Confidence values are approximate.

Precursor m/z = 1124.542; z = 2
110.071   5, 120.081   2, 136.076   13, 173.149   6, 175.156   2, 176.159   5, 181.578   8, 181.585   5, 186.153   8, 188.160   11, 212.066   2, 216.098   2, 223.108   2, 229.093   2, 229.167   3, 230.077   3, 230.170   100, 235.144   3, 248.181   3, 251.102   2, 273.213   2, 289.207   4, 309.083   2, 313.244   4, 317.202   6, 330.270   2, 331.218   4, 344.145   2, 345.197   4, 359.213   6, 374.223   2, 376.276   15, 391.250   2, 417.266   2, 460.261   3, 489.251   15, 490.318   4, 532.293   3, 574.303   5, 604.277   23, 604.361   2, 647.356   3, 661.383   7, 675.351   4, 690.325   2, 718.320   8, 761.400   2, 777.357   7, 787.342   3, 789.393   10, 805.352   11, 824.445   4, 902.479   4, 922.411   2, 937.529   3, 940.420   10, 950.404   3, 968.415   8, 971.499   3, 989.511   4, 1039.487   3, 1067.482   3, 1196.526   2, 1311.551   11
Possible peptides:
1. [+229.1629]-SGDDNSYVEDIYGNNK[+229.1629], 99%
Calculated monoisotopic mass: 2247.0697 Da
Protein's organism: Plasmodium falciparum
Measured neutral mass: 2247.069 Da
Residues whose order the peaks leave open: none
Assignments:
136.08: imm Y
230.17: intact tag
289.21: a1
317.20: b1
344.15: internal VED
374.22: b2
376.28: y1
489.25: b3
490.32: y2
604.28: b4
604.36: y3
661.38: y4
690.33: a5
718.32: b5
777.36: a6
787.34: b6-H2O
805.35: b6
824.45: y5
937.53: y6
940.42: a7
950.40: b7-H2O
968.42: b7
1039.49: a8
1067.48: b8
1196.53: b9
1311.55: b10

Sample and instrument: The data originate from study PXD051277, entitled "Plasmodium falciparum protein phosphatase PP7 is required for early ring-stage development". Taxon: Plasmodium falciparum 3D7. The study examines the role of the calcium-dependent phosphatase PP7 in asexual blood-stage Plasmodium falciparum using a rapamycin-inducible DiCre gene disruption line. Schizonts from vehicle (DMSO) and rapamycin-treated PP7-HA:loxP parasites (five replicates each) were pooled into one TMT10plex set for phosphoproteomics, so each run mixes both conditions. Recorded for this sample: strain: 3D7 DiCre PP7-HA:loxP; material: schizonts (saponin-lysed parasite pellet); medium: RPMI 1640 with Albumax II in human erythrocytes; extract: SMOAC phosphopeptide enrichment, basic reversed-phase fractionation; tmt channels: vehicle (DMSO) vs rapamycin-induced PP7 disruption, 5 each; fraction: fraction 4. Peptides were produced with trypsin as the protease. Instrument = Orbitrap Eclipse; fragmentation = HCD.